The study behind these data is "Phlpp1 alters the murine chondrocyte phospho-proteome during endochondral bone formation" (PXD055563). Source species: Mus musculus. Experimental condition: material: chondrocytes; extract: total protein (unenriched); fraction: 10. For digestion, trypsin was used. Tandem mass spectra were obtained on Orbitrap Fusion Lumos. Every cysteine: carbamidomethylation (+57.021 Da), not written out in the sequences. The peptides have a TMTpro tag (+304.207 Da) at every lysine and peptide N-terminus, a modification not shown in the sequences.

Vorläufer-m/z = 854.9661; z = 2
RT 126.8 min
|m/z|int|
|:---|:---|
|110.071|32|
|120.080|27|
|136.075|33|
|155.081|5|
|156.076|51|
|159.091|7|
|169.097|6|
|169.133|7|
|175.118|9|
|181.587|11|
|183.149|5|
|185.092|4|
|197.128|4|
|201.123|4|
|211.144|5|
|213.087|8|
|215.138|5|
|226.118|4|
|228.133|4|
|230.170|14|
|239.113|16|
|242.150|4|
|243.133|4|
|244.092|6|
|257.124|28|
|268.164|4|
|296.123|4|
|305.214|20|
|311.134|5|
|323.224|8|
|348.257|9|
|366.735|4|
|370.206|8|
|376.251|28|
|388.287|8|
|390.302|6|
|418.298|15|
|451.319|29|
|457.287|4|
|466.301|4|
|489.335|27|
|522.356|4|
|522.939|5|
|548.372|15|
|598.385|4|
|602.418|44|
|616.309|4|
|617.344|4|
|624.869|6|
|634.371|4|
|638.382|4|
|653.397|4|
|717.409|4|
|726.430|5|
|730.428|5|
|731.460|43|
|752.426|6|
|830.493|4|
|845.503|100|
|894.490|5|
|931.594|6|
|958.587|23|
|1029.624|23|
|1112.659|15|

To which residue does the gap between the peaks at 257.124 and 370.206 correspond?
With a residue mass of 113.084, leucine or isoleucine (L/I) matches the gap of 113.082.

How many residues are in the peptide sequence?
Peptide length = 12 residues.

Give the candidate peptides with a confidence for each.
ALLENIAM[Oxidation]YLTH
Certainty: 99%

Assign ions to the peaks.
H immonium (110.07), Y immonium (136.08), y1 (156.08), internal LT-H2O (197.13), internal LT (215.14), internal NI (228.13), y2-H2O (239.11), internal LE (243.13), internal EN (244.09), y2 (257.12), whole tag (305.21), a1 (348.26), y3 (370.21), b1 (376.25), b2 (489.34), b3 (602.42), y5-CH4SO (616.31), b4 (731.46), b5 (845.50), b6 (958.59), b7 (1029.62), b8-CH4SO (1112.66)

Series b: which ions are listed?
b1, b2, b3, b4, b5, b6 and b7.